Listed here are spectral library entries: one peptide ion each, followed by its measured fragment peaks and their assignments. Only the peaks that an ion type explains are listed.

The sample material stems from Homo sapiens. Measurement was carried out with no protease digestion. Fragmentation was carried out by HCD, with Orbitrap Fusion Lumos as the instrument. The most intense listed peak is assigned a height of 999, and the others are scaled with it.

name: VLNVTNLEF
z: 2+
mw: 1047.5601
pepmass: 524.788
mass_to_charge: [120.08,166.09,185.17,213.16,277.12,297.16,315.17,327.20,329.18,339.17,357.18,398.28,426.27,428.25,429.21,458.23,509.31,623.35,624.33,641.36,737.42,754.45,883.49]
intensity: [639,999,250,198,394,78,91,393,104,190,172,82,100,67,51,49,56,130,148,237,117,276,49]
label: ["immonium F","y1","a2","b2","y2-H2O","int NVT-H2O","int NVT","b3","int TNL","int NLE-H2O","int NLE","a4","b4","int LNVT","int NVTN","int TNLE","b5-H2O","b6-H2O","b6-NH3","b6","b7-NH3","b7","b8"]
Confidence: near certain

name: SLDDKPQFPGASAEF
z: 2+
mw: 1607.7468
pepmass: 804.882
mass_to_charge: [120.08,127.09,131.08,155.08,159.08,166.09,173.09,173.13,201.09,201.12,226.12,244.13,277.12,288.12,313.15,316.15,359.16,373.19,384.19,431.18,501.28,513.23,534.26,541.26,543.27,559.27,578.78,598.30,613.30,622.30,649.31,660.30,678.31,766.37,784.38,825.37,903.46,913.44,931.45,1050.49,1085.52,1156.56,1225.59,1286.64,1296.62,1314.63,1408.64,1409.64,1443.67]
intensity: [251,53,119,177,195,292,112,856,268,372,527,110,895,186,205,142,109,297,119,140,68,397,47,77,74,88,66,102,119,51,68,142,898,61,256,144,153,73,999,125,69,263,101,58,77,191,92,133,60]
label: ["immonium F","int PG-CO","int AS-CO","int PG","int AS","y1","int AE-CO","a2","int AE","b2","int PQ","int DK","y2-H2O","int SAE","int PGAS","b3","int DDK","int PQF","int PGASA","b4","int KPQF","int PGASAE","b10-H2O^2","b5-H2O","b10^2","b5","b11^2","int PQFPGA","b12-H2O^2","b12^2","b13-NH3^2","y7-H2O","y7","b7-H2O","b7","y8","a8","b8-H2O","b8","y10","b10","b11","b12-H2O","a13","b13-H2O","b13","y13","y13 iso1","b14"]
Confidence: near certain

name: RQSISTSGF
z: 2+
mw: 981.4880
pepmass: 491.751
mass_to_charge: [120.08,145.06,161.09,166.09,171.08,189.09,205.10,223.11,243.15,277.66,285.17,286.66,292.13,310.14,328.18,371.70,372.20,400.21,411.19,457.29,467.27,485.28,498.22,544.32,554.30,572.32,645.37,655.35,673.36,732.40,742.38,760.40,789.42,799.41,800.39,817.42]
intensity: [492,56,20,986,54,35,20,601,18,25,32,59,23,137,37,43,82,16,26,119,16,342,18,40,123,294,172,158,373,313,142,687,211,62,28,999]
label: ["immonium F","int SG","int ST-CO","y1","int ST-H2O","int ST","y2-H2O","y2","b4^2","b5-H2O^2","b2","b5^2","y3-H2O","y3","b6-H2O^2","b7-H2O^2","b3","b8-H2O^2","y4","a4","b4-H2O","b4","y5","a5","b5-H2O","b5","a6","b6-H2O","b6","a7","b7-H2O","b7","a8","b8-H2O","b8-NH3","b8"]
Confidence: near certain